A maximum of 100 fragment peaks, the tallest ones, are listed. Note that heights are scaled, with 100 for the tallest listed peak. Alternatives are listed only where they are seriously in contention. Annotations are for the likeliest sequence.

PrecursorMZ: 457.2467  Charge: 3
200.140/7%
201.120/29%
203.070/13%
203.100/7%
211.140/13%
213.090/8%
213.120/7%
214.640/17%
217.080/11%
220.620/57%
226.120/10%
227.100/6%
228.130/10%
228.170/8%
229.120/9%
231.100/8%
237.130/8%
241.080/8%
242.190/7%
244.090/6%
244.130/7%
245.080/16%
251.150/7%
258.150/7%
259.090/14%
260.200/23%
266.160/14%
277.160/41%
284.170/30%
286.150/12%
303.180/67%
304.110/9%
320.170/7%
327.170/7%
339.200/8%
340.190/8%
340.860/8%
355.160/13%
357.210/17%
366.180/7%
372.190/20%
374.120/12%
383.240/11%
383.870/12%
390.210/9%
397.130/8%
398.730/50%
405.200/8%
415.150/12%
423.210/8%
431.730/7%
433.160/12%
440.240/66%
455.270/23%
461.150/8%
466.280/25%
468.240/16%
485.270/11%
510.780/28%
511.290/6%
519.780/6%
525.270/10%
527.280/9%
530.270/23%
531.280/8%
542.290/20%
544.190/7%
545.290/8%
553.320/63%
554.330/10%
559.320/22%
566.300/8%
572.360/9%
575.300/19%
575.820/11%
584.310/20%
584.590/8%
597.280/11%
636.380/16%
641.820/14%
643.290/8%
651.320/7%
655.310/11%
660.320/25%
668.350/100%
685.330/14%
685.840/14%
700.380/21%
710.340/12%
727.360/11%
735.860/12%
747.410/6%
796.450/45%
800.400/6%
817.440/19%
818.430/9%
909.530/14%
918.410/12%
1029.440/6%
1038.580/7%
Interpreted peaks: 258.150 = b2; 266.160 = y2-18; 284.170 = y2; 327.170 = b6-17^2+; 355.160 = b3-17; 372.190 = b3; 383.240 = y3; 468.240 = b4-17; 485.270 = b4; 525.270 = b5-17; 530.270 = y4; 542.290 = b5; 636.380 = y6-64; 700.380 = y6; 710.340 = b7-17; 727.360 = b7
Putative peptide: KENLGQGIM[+15.9949]VHK
Estimated confidence: 90%
Next best: n/a
Modifications: oxidation on M9
Molecular formula: C58H100N18O18S
Monoisotopic mass: 1368.7184 Da
Error: -0.1 ppm
Intensity explained: 15%
Backbone bonds with an ion: 9 of 11
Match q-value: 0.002
Source protein: Epoxide hydrolase 1 (Ephx1, P07687)
Location: 375-386
Observed mass: 1368.718 Da

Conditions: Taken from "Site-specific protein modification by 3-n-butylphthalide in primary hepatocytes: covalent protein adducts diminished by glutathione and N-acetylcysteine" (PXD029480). Sample origin: Rattus norvegicus. enzyme=trypsin. The mass spectrometer used for acquisition was Q Exactive HF-X.